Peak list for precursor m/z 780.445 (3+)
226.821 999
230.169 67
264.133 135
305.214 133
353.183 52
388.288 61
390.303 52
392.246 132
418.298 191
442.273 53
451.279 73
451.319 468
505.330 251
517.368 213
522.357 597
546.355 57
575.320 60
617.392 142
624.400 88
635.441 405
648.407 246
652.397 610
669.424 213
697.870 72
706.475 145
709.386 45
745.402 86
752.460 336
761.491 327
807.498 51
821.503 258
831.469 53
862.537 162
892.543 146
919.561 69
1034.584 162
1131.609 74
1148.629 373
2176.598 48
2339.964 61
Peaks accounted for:
451.319 y1
522.357 y2
635.441 y3
706.475 y4
821.503 y5
892.543 y6
418.298 b1
517.368 b2
648.407 b3
761.491 b4
862.537 b5
919.561 b6
1034.584 b7
1148.629 b8
505.330 y2-NH3
1131.609 b8-NH3
390.303 a1
305.214 whole tag
Top hit: [TMTpro]-LVMLTGDNPTTAN[Deamidated]AIAK[TMTpro] (99%)
Mods: a TMTpro tag on the N-terminus, deamidation on N13 and a TMTpro tag on K17 | Calculated monoisotopic mass: 2338.3063 Da | Explained intensity: 55% | Precursor neutral mass: 2338.313 Da

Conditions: The enzyme used for digestion was trypsin. Instrument | Orbitrap Fusion Lumos.